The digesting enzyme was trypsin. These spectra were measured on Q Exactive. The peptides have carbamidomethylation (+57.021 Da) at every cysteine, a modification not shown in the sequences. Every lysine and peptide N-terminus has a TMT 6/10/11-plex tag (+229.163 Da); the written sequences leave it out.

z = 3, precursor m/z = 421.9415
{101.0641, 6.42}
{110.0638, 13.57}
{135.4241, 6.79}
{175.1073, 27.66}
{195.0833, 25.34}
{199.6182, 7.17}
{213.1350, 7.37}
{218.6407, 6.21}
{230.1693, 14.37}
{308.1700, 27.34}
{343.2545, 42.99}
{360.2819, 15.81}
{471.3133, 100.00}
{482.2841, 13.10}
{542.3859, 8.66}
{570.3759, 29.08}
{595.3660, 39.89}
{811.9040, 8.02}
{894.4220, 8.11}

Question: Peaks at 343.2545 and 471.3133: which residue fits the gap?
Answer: The two peaks differ by 128.0588; this matches glutamine (Q), residue mass 128.0586.

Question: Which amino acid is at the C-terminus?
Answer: It is arginine (R).

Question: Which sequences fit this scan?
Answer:
* LQVVLGHLR | very strong

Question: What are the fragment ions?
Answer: {"213.1350": "y3^2+", "230.1693": "tag ion", "308.1700": "internal-LGH", "343.2545": "b1", "471.3133": "b2", "482.2841": "y4", "542.3859": "a3", "570.3759": "b3", "595.3660": "y5"}

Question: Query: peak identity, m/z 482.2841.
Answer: m/z 482.2841 corresponds to y4, i.e. the last 4 residues (GHLR), charge 1+.